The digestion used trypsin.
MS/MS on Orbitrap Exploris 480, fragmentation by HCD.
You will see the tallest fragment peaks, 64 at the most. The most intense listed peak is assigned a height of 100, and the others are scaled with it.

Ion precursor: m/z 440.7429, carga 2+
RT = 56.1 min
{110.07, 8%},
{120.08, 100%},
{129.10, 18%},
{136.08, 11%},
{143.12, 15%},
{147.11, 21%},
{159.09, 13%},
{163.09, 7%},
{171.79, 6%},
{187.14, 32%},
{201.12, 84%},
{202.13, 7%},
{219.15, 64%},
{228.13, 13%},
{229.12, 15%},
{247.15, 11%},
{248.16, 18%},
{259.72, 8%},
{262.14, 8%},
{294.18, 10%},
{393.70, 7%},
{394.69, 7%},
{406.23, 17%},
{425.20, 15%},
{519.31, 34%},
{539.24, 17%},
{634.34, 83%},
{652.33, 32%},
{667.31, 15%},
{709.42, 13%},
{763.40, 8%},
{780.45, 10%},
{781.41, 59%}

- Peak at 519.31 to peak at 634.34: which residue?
  Delta = 115.03; match: aspartate (D) (residue mass 115.03).

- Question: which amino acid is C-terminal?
  K, lysine.

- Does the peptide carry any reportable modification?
  No modification to report.

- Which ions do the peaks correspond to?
  y(1) +K at 147.11; y(2) +T at 248.16; y(4) +GT at 406.23; y(5) +L at 519.31; y(6) +D at 634.34; y(7) +F at 781.41; b(2) +VF at 247.15; y(1)-H2O at 129.10; y(7)-H2O at 763.40; a(2) at 219.15; internal DL-CO at 201.12; internal DL at 229.12; imm F at 120.08; internal DL-CO isotope at 202.13

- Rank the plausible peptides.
  VFDLGTTK [almost certain]

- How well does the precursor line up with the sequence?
  Referenced to the computed m/z of 440.7424, the error is +1.2 ppm.

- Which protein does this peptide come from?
  DOMON domain-containing protein (RvY_13107-1, A0A1D1VLS2, Ramazzottius varieornatus), residues 159 to 166.

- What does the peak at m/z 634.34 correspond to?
  The ion y(6) gives the peak at m/z 634.34; it corresponds to the last 6 residues (DLGTTK), charge 1+.